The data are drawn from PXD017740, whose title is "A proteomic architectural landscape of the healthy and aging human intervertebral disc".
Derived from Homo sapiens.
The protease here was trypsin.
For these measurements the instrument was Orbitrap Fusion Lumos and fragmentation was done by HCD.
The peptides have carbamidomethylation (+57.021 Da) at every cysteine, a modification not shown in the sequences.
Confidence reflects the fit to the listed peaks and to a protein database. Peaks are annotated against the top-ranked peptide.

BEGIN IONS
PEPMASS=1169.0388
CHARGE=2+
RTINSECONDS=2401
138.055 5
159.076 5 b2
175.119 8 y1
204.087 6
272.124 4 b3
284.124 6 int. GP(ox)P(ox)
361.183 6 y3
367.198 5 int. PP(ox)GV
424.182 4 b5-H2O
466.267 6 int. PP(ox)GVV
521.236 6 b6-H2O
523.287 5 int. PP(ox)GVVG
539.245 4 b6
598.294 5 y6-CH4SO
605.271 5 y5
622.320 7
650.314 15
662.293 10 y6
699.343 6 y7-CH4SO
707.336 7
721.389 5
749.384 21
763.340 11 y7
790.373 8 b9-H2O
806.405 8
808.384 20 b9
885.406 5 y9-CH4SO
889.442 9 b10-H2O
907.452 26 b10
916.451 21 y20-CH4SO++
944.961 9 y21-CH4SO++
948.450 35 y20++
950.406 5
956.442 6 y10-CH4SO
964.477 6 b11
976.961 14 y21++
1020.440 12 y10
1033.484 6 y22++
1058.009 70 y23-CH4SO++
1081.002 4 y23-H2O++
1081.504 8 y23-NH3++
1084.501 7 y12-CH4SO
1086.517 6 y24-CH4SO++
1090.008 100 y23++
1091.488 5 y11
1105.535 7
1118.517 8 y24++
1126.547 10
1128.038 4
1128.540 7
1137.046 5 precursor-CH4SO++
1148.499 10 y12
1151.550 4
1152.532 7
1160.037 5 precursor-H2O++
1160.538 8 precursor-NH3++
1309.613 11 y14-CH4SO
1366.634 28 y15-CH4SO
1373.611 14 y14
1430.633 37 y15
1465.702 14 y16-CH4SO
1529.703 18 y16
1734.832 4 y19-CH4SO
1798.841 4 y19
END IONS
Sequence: TGP(ox)P(ox)GPP(ox)GVVGPQGAAGETGPM(ox)GER
Match probability: 55%
Runners-up: TGP(ox)P(ox)GPP(ox)GVVGPQGAAGETGP(ox)MGER, 20%; other, 25%
Neutral mass: 2336.063 Da